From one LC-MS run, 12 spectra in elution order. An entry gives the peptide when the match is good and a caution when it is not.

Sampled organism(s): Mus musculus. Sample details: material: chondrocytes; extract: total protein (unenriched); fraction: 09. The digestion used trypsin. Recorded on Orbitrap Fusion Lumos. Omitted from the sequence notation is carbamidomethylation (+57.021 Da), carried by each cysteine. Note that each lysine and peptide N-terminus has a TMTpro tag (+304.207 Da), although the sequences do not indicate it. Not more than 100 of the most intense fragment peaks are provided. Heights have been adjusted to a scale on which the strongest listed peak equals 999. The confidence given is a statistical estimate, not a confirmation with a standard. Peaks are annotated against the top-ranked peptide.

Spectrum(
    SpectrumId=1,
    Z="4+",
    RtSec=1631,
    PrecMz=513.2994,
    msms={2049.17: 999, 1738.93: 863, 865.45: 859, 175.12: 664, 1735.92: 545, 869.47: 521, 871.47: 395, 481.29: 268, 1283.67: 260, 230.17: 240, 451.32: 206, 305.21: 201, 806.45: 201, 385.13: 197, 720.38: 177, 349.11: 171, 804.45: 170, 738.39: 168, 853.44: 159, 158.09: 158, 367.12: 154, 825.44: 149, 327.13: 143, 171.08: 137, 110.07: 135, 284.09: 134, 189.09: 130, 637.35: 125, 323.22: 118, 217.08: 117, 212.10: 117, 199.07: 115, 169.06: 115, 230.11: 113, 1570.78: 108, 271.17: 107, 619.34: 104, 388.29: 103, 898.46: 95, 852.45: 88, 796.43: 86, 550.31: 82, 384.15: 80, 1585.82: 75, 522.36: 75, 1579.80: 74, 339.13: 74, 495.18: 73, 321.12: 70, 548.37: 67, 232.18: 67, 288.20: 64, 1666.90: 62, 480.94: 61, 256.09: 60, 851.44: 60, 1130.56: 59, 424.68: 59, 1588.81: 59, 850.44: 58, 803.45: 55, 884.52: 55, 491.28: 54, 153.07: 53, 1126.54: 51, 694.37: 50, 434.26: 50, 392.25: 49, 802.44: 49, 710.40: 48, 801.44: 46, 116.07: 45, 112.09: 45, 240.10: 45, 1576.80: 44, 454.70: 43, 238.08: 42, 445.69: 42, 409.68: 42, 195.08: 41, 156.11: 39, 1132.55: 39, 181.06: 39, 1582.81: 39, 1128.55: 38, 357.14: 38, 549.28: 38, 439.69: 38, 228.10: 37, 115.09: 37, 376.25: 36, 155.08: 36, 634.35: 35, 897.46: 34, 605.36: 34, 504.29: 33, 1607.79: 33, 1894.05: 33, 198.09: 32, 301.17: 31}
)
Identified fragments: none
Top candidate: unknown

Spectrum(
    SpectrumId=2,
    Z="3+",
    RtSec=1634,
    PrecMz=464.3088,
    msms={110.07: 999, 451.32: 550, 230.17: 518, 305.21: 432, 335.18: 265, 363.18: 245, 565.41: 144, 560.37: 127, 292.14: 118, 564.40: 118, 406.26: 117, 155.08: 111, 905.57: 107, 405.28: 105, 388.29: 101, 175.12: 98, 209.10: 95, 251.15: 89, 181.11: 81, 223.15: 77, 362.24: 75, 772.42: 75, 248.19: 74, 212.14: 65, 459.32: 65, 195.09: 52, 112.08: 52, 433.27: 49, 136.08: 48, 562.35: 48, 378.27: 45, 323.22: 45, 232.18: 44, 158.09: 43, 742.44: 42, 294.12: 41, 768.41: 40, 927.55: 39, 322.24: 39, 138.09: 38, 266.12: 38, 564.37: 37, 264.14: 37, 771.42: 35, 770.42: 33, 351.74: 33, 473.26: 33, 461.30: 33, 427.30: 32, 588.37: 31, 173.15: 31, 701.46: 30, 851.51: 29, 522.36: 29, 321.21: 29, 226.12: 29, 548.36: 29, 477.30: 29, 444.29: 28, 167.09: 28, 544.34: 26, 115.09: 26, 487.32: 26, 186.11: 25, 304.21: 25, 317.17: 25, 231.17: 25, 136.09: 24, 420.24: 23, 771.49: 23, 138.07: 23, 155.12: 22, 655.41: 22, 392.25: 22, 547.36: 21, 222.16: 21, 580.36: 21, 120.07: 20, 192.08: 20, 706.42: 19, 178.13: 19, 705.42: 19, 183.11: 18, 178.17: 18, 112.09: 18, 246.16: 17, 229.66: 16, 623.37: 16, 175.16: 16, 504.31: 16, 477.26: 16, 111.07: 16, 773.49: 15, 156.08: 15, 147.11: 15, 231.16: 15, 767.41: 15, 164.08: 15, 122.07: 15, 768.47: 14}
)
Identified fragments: none
Top candidate: not identified

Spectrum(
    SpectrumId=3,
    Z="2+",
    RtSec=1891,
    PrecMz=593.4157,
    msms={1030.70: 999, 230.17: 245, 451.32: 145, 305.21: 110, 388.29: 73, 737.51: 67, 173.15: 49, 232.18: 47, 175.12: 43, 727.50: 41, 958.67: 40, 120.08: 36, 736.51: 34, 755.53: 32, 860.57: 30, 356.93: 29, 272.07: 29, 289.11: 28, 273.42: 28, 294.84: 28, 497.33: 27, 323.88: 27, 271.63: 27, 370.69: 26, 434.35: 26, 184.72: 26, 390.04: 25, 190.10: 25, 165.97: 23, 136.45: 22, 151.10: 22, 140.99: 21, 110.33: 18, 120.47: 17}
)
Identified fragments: none
Top candidate: not identified

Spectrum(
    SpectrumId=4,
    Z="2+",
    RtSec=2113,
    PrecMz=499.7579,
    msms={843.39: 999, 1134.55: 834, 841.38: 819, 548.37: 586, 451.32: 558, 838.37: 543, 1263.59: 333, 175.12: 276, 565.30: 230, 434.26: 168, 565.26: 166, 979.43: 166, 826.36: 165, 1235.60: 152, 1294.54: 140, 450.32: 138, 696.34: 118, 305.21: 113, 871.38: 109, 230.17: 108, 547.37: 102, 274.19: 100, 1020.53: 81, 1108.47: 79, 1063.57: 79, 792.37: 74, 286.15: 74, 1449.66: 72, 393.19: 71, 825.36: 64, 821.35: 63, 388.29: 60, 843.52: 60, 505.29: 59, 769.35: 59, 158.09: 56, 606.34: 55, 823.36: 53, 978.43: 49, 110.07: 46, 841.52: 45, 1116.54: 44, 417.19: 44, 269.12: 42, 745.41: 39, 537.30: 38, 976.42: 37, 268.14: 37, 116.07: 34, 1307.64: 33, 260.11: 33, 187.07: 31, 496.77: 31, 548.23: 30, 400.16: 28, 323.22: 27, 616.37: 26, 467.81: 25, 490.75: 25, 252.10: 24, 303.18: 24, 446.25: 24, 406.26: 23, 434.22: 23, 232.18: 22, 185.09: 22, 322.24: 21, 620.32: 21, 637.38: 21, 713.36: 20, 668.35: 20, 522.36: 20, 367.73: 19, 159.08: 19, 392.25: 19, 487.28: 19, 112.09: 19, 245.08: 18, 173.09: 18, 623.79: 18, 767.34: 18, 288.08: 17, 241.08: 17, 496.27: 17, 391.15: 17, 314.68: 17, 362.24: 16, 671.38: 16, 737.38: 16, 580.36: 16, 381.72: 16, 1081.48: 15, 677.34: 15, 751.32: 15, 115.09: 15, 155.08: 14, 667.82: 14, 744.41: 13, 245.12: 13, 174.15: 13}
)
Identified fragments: none
Top candidate: no peptide assigned

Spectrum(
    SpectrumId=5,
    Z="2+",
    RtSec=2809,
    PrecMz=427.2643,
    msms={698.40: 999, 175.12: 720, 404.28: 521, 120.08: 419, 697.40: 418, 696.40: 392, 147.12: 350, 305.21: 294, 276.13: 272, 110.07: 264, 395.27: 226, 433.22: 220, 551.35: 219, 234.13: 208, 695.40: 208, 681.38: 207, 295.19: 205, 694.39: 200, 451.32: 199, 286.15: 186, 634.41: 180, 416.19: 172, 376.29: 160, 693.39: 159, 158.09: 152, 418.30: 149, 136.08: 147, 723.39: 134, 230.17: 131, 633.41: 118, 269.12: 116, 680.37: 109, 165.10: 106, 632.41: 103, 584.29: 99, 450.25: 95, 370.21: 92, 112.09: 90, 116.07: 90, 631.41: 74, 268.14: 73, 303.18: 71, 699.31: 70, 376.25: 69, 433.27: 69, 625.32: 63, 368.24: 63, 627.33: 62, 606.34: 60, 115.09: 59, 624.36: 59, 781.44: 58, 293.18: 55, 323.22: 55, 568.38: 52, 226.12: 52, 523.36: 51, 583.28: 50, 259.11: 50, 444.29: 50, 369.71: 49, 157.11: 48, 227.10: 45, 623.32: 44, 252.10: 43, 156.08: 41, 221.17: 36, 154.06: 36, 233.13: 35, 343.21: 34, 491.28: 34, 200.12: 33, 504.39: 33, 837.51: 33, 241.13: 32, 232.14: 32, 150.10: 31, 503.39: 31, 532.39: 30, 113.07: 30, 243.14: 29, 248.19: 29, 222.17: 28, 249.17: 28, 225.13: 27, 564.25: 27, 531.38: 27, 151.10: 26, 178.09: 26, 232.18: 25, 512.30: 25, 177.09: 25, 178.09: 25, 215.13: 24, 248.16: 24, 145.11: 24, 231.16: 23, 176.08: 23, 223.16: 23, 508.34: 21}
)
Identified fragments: none
Top candidate: unknown

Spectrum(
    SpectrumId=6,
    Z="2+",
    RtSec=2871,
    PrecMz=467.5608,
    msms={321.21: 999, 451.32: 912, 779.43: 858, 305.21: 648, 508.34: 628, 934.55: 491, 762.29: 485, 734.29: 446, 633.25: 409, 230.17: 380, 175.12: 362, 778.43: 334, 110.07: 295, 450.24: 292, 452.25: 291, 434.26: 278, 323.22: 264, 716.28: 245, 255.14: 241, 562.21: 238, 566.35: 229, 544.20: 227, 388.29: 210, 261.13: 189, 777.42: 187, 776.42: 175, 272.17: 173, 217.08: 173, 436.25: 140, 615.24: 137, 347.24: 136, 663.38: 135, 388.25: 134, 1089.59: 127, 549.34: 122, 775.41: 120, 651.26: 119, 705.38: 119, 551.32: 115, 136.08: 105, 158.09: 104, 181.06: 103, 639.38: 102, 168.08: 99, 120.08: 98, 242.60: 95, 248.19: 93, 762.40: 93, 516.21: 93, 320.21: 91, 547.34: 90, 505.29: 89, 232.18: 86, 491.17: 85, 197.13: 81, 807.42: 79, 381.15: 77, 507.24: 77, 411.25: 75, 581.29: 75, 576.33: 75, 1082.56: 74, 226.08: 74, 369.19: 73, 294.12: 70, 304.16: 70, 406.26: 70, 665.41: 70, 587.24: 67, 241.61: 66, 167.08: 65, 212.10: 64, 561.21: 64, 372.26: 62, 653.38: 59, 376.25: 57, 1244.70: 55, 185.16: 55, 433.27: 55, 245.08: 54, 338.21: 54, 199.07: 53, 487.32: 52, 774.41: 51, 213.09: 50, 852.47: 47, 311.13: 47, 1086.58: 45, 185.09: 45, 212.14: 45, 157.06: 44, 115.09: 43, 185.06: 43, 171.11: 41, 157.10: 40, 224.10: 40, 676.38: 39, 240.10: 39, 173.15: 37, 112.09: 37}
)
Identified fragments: none
Top candidate: unknown

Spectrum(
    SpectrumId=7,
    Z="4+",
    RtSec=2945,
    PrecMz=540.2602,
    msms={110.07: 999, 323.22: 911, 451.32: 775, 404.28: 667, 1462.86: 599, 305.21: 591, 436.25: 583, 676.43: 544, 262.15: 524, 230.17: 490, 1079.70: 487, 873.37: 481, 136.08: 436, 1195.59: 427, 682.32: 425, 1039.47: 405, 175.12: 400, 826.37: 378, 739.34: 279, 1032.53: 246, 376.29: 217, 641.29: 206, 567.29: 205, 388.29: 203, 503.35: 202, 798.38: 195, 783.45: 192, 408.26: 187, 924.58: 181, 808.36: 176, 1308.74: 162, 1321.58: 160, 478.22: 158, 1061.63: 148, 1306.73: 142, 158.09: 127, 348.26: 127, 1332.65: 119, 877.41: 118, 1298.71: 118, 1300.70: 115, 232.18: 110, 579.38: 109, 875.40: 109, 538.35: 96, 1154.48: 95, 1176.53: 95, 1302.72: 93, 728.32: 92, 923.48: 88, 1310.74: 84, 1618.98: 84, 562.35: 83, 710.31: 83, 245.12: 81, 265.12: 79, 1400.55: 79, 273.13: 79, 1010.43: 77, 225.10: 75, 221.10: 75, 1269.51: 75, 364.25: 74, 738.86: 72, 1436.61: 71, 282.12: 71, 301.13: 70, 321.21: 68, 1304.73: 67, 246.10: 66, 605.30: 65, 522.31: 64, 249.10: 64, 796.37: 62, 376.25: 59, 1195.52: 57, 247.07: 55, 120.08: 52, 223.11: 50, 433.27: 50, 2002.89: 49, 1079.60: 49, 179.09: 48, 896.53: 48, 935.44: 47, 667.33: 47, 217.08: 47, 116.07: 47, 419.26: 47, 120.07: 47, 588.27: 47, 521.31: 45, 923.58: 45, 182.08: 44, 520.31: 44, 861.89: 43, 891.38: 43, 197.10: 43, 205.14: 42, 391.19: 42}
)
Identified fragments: none
Top candidate: no peptide assigned

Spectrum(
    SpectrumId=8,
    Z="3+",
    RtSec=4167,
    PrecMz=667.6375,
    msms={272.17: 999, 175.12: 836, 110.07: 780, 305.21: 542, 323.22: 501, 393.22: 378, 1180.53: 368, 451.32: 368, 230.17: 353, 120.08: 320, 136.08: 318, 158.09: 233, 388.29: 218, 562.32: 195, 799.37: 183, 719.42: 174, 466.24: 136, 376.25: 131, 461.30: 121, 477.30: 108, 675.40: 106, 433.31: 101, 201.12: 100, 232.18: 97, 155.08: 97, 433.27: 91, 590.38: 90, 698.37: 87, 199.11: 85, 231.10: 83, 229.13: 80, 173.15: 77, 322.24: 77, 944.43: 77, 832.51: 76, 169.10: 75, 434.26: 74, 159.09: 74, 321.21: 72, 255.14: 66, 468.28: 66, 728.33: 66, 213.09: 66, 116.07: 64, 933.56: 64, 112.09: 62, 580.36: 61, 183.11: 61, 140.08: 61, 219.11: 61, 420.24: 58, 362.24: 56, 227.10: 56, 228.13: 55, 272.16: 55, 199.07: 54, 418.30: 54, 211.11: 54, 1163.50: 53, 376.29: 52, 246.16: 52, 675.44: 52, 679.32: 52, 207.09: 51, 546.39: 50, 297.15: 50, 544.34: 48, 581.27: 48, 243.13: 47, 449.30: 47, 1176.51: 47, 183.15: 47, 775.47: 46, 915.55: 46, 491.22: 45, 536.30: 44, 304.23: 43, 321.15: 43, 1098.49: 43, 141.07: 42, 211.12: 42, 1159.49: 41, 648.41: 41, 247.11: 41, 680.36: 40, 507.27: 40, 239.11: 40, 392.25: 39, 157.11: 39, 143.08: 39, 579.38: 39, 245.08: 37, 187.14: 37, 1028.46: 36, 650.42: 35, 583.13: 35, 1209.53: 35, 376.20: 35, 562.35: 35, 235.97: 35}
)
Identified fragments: none
Top candidate: no reliable match

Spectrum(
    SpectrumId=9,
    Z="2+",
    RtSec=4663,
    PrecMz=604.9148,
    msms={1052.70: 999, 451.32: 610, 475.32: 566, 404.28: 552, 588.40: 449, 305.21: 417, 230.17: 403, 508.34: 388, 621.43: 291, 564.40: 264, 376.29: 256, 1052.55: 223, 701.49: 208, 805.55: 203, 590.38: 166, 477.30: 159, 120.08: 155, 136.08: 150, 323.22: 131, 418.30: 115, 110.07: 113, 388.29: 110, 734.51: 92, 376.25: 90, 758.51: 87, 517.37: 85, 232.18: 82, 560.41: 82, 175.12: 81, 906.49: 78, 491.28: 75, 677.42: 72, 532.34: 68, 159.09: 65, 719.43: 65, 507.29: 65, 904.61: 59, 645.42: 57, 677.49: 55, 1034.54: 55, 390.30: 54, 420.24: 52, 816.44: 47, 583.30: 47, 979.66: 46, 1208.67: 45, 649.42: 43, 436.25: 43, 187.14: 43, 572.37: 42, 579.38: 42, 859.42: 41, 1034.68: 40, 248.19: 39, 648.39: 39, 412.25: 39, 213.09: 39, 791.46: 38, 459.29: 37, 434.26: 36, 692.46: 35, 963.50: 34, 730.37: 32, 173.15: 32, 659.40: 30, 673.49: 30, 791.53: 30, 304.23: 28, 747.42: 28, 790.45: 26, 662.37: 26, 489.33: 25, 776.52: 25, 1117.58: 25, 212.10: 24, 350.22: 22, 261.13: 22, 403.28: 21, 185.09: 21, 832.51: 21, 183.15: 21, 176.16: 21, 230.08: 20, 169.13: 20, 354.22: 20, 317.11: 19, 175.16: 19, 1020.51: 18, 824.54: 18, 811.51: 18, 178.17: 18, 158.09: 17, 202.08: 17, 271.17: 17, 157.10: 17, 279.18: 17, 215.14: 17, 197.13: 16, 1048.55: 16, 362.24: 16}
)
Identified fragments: none
Top candidate: unknown

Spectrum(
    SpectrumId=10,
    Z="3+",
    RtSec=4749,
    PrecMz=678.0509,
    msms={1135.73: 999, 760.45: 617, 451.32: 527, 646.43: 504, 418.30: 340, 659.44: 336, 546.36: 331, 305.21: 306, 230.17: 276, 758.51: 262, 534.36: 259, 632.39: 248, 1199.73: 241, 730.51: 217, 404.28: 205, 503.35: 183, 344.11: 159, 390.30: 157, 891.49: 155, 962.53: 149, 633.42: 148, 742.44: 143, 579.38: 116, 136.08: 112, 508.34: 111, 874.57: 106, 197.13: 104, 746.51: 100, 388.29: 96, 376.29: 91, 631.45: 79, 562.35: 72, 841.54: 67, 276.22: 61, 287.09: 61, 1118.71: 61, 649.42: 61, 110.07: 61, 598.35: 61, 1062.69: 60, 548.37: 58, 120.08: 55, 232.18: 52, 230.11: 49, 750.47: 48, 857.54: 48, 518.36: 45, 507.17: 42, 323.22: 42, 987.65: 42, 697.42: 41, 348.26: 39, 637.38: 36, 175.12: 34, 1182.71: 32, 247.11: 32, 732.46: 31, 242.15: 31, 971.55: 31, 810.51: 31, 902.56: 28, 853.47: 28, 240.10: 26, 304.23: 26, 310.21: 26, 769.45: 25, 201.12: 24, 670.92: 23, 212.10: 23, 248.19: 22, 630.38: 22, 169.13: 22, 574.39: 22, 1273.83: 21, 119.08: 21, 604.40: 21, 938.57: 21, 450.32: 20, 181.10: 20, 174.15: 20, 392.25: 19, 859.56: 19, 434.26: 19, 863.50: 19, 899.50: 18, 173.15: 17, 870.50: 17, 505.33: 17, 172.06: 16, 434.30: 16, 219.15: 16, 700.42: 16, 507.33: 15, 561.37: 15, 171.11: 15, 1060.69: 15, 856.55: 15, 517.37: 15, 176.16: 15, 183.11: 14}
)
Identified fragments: none
Top candidate: none found

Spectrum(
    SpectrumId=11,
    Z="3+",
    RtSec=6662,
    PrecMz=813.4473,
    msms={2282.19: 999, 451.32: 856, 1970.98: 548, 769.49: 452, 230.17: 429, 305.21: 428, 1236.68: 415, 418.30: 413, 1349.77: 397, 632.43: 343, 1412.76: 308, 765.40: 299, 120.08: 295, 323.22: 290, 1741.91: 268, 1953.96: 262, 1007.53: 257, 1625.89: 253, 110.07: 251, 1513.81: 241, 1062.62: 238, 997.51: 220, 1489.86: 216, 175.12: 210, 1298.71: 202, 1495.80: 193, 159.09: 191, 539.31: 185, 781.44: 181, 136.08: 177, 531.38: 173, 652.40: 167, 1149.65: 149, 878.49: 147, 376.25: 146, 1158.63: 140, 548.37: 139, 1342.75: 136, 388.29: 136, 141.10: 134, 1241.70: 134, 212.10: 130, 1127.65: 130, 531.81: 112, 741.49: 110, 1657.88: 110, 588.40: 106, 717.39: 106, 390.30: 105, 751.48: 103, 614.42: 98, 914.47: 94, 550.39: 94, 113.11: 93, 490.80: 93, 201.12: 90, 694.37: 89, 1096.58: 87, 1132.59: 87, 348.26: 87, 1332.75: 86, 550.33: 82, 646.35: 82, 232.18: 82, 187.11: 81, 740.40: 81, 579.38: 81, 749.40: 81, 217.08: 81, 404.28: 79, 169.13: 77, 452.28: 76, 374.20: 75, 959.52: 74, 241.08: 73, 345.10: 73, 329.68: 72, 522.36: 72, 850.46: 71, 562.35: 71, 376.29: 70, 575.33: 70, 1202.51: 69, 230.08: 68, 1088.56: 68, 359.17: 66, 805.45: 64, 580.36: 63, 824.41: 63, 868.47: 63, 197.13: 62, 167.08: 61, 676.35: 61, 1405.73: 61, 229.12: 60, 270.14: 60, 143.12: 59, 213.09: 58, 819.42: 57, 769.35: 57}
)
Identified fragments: none
Top candidate: unassigned
A peptide near this m/z would explain some peaks: GSASSALELTEEELATAEAVR (3+, m/z 813.42): y1 175.12, y6 646.35, b5 694.37, y7 717.39, b6 765.40, b7 878.49, y9 959.52, b8 1007.53, y10 1088.56

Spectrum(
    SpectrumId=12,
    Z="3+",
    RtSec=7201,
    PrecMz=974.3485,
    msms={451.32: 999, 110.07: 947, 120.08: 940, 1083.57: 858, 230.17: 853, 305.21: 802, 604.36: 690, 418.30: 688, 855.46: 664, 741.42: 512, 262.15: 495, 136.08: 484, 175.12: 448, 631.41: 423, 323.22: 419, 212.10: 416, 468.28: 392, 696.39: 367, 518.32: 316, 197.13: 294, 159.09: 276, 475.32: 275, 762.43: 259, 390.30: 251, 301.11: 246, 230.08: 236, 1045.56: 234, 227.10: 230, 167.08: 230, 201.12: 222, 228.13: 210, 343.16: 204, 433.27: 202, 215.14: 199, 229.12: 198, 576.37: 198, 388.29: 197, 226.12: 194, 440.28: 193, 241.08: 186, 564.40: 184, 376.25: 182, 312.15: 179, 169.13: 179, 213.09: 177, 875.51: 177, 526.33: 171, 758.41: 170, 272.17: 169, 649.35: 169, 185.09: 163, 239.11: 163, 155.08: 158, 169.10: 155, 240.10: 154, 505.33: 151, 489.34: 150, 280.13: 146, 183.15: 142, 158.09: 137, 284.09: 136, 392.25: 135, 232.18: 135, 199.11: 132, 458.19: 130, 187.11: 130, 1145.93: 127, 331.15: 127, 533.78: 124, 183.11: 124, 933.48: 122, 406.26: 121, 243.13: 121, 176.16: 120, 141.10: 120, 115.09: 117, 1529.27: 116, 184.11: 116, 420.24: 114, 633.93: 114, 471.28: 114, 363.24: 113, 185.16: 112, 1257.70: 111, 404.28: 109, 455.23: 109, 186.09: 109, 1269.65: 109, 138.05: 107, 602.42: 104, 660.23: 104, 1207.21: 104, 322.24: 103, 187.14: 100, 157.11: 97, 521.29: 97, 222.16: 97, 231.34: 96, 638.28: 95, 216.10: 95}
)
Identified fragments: none
Top candidate: unknown